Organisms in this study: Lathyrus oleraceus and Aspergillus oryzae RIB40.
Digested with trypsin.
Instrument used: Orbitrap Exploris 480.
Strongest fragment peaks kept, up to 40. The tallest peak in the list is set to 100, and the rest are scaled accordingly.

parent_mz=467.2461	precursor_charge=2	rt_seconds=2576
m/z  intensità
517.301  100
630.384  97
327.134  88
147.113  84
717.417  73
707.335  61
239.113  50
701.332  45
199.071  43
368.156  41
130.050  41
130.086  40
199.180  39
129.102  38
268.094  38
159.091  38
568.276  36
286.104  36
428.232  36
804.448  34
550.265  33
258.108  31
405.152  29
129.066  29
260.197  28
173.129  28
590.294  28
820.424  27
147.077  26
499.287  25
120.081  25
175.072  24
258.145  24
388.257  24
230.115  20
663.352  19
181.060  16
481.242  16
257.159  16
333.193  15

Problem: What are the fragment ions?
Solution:
147.113: y1
260.197: y2
388.257: y3
517.301: y4
630.384: y5
717.417: y6
804.448: y7
130.050: b1
129.102: y1-H2O
130.086: y1-NH3
499.287: y4-H2O
199.071: b2-H2O
286.104: b3-H2O
147.077: int(SS-CO)
175.072: int(SS)
230.115: int(EQ-CO)
258.108: int(EQ)

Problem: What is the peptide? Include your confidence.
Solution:
  (+42.01)-SSSLEQLK (0.99)
Another precursor seems to contribute: THELSLQEWQK, charge 3, m/z 466.90; its peaks: b2 239.113, b3 368.156, b4 481.242, b5 568.276, y4 590.294